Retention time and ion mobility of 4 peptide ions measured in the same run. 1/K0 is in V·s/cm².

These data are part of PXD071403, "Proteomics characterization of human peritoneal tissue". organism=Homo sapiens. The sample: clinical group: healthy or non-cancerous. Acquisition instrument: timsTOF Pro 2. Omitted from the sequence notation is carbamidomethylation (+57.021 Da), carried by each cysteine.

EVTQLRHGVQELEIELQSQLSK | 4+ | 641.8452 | 33.4 min | 0.866
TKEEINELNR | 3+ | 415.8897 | 7.8 min | 0.727
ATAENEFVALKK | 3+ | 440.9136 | 13.5 min | 0.701
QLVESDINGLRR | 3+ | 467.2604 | 14.9 min | 0.729